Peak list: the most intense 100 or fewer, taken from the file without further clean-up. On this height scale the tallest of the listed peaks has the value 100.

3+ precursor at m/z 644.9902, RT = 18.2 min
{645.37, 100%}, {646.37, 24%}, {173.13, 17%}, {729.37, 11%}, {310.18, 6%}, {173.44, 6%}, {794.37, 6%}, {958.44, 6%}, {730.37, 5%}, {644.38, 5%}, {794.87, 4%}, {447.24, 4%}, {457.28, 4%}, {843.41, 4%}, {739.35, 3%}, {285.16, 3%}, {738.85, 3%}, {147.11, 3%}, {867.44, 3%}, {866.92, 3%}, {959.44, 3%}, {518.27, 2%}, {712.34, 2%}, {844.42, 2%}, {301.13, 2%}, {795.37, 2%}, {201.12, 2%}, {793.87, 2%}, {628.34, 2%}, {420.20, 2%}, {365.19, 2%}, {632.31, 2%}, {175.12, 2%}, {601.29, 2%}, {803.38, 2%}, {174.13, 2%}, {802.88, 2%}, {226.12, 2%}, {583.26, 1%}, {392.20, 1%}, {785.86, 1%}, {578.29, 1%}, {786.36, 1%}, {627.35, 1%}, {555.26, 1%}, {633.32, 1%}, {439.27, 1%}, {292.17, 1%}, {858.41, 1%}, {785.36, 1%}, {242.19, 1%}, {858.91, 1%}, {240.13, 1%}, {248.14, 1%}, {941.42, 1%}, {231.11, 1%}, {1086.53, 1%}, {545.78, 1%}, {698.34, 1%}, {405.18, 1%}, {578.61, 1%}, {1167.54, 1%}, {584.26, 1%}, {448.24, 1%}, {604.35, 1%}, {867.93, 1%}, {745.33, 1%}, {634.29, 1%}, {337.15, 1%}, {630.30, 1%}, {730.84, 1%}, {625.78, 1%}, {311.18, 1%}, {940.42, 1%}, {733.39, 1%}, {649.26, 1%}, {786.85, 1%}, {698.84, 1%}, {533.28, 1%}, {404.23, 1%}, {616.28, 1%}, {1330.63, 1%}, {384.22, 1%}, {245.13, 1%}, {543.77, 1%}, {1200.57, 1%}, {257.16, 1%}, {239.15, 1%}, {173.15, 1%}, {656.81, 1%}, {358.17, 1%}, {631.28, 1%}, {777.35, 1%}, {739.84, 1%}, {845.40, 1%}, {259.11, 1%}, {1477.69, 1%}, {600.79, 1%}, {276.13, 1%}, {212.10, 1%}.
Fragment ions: 147.11: y1; 173.13: a2; 174.13: a2 13C; 201.12: b2; 212.10: int NP; 242.19: int LK; 248.14: int QF-CO; 257.16: int KQ; 276.13: int QF; 292.17: y2-H2O; 301.13: int HY; 310.18: y2; 311.18: y2 13C; 358.17: int NKD; 365.19: y6^2; 404.23: int KQF; 405.18: int QFE; 420.20: int PNAH; 439.27: b4-H2O; 447.24: y3; 448.24: y3 13C; 457.28: b4; 518.27: y4; 543.77: y9^2; 545.78: b9^2; 578.29: y14^3; 583.26: int PNAHY; 584.26: int PNAHY 13C; 600.79: y10^2; 604.35: b5; 632.31: y5; 633.32: y5 13C; 712.34: y6-NH3; 729.37: y6; 730.37: y6 13C; 733.39: b6; 738.85: y12^2; 739.35: y12^2 13C; 739.84: y12^2 13C2; 793.87: y13-H2O^2; 794.37: y13-NH3^2; 794.87: y13-NH3^2 13C; 795.37: y13-NH3^2 13C2; 802.88: y13^2; 803.38: y13^2 13C; 843.41: y7; 844.42: y7 13C; 858.41: y14-NH3^2; 858.91: y14-NH3^2 13C; 866.92: y14^2; 940.42: y8-H2O; 941.42: y8-NH3; 958.44: y8; 959.44: y8 13C; 1086.53: y9; 1200.57: y10
Possible peptides:
1. SLKQFENKDNPNAHYK: confident, 99%
Modified residues: none
Backbone bonds with an ion: 14 of 15
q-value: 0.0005
Protein: Cysteine synthase (cysK, Q186F0)
Location: 141-156
Precursor neutral mass: 1931.949 Da
Order not fixed by the main ion series: S1-L2

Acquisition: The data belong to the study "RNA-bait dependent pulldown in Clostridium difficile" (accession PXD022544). Species sampled: Clostridioides difficile 630. Recorded for this sample: strain: 630; material: cell lysate; extract: RNA-bait pull-down eluate (streptavidin beads). Protease: trypsin. Mass spectrometer Orbitrap Fusion, fragmentation HCD.